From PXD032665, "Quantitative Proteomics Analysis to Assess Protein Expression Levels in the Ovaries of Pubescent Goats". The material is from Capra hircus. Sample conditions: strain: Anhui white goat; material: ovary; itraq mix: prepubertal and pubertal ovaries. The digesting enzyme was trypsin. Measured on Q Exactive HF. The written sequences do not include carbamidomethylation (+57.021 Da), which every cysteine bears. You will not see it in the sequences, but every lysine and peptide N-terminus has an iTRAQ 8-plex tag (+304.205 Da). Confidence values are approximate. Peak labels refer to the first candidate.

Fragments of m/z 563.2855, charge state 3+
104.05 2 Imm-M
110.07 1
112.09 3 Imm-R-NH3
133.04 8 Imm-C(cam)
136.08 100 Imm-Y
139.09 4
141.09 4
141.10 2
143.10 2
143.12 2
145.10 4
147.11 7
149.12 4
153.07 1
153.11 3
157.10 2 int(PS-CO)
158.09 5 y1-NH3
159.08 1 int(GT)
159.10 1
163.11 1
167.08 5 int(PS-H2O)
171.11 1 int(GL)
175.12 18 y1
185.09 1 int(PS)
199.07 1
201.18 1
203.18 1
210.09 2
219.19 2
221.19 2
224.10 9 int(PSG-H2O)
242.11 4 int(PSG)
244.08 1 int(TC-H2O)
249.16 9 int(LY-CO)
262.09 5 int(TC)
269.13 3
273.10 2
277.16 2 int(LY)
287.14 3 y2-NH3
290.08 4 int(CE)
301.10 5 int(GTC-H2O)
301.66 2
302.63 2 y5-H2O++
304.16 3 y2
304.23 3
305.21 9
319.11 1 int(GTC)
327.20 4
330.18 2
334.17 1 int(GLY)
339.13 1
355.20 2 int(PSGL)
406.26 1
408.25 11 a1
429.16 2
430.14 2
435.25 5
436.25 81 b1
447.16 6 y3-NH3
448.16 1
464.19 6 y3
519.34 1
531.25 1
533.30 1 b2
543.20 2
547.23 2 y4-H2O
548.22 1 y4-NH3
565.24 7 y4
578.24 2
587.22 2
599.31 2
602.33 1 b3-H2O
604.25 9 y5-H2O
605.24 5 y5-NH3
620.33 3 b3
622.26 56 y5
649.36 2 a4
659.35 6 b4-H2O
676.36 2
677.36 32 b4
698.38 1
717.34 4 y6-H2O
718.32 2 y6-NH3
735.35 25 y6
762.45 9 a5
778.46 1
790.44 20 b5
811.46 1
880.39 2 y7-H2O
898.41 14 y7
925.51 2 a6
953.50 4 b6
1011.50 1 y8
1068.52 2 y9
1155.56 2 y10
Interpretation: MPSGLYLGTCER
Match probability: 99%
Modified residues: only the fixed ones; Theoretical neutral mass: 1686.8376 Da; Mass error: -1.7 ppm; Bond coverage: 11 of 11; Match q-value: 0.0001; Neutral mass: 1686.835 Da